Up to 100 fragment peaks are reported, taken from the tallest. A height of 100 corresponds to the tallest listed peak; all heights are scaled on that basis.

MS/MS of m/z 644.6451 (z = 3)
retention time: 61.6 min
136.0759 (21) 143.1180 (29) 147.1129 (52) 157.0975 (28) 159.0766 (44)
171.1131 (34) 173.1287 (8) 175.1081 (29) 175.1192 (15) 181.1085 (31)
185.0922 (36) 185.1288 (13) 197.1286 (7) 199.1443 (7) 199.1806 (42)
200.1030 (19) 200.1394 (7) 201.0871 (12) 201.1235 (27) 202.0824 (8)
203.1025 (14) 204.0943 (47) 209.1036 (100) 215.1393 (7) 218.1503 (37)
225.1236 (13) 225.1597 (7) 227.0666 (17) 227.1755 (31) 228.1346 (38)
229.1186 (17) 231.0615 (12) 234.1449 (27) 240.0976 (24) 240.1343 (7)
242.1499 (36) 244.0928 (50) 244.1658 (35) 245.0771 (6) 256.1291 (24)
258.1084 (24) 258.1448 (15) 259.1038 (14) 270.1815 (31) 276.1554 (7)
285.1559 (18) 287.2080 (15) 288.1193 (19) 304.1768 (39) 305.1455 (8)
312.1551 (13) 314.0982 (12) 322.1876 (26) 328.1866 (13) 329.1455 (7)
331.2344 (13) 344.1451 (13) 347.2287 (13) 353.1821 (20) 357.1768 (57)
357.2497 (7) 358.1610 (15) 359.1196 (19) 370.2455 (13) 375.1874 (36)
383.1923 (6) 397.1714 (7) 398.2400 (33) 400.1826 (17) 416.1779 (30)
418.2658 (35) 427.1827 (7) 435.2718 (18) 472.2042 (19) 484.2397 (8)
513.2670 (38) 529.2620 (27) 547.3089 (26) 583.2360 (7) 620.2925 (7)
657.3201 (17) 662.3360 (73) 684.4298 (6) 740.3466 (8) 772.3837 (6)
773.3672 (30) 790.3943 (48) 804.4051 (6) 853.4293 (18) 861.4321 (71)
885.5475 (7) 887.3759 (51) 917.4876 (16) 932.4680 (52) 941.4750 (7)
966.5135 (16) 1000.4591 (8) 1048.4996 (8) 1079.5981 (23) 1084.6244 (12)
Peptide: SAEQLQDDLAAQDESIAK
How sure: confident
Also possible: none
Elemental formula: C79H130N22O34
Calculated mass: 1930.9120 Da
Share of listed intensity explained: 35%
Bond coverage: 15 of 17
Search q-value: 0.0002
Precursor neutral mass: 1930.913 Da
Peak annotations:
  662.3360 y_6
  861.4321 y_8
  357.1768 internal LQD
  932.4680 y_9
  147.1129 y_1
  887.3759 b_8
  790.3943 y_7
  159.0766 b_2
  218.1503 y_2
  418.2658 y_4
  773.3672 y_7-17
  416.1779 b_4
  529.2620 b_5
  201.1235 y_2-17
  547.3089 y_5
  359.1196 internal QDD
  472.2042 internal LQDD
  288.1193 b_3
  657.3201 b_6
  331.2344 y_3
  344.1451 internal DDL
  1000.4591 b_9
  329.1455 internal AEQ
  200.1394 y_2-18
  772.3837 y_7-18

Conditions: Digestion protease: trypsin. Run on Q Exactive.